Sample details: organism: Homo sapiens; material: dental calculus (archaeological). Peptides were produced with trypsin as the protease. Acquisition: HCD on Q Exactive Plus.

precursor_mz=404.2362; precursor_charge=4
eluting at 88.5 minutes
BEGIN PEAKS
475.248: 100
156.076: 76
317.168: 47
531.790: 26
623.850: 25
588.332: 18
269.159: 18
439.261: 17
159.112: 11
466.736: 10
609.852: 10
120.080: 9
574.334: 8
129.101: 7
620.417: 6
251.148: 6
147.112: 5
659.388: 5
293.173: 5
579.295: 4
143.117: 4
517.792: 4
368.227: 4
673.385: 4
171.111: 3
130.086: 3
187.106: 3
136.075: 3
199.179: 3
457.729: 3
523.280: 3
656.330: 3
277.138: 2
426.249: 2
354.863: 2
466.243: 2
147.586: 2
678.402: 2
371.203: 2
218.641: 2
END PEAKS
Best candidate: HRGIDRVDLLAVLH, probability 99%
Formula: C71H120N24O19 | Explained intensity: 80% | Bond coverage: 8 of 13 | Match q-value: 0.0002 | Measured neutral mass: 1612.916 Da | Order not fixed by the main ion series: H1-R2, G3-D5, R6-D8
Assigned peaks: int. GI-CO (143.117), b(2)²⁺ (147.586), y(1) (156.076), int. GI (171.111), y(2)-H2O (251.148), y(2) (269.159), b(2)-NH3 (277.138), b(8)³⁺ (317.168), b(9)³⁺ (354.863), y(3) (368.227), int. DRV (371.203), y(4) (439.261), b(8)-H2O²⁺ (466.243), b(8)-NH3²⁺ (466.736), b(8)²⁺ (475.248), b(9)-NH3²⁺ (523.280), b(9)²⁺ (531.790), b(5) (579.295), b(10)²⁺ (588.332), b(11)²⁺ (623.850), b(12)²⁺ (673.385)